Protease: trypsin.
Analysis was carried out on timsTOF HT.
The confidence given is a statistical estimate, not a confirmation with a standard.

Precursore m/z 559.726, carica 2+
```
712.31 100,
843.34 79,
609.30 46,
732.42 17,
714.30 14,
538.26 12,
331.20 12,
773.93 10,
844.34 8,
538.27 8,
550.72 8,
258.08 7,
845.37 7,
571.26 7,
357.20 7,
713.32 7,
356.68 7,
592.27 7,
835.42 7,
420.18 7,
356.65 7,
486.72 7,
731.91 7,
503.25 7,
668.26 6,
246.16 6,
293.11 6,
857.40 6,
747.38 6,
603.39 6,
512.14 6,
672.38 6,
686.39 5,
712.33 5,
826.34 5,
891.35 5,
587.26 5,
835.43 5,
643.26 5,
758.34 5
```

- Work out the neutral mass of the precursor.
  A neutral mass of 1117.437 Da follows from (m/z − 1.00728) × 2.

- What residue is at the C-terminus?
  Arginine (R).

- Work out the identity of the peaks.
  y2 +AR (246.16), y4 +YE (538.26), y5 +A (609.30), y6 +C (712.31), y6 2+ (356.65), y7 +M (843.34), y5-NH3 (592.27), parent-H2O 2+ (550.72), int. YE (293.11)

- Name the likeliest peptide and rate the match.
  SGMMCAYEAR
P(correct): 0.99

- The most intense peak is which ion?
  The annotation at m/z 712.31 is y6, which stands for the last 6 residues (CAYEAR), charge 1+.

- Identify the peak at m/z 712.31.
  What appears at m/z 712.31 is y6, namely the last 6 residues (CAYEAR), charge 1+.

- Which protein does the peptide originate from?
  L-erythro-3,5-diaminohexanoate dehydrogenase N-terminal domain-containing protein (NEF87_002591, A0ABY6HUP6), residues 198 to 207.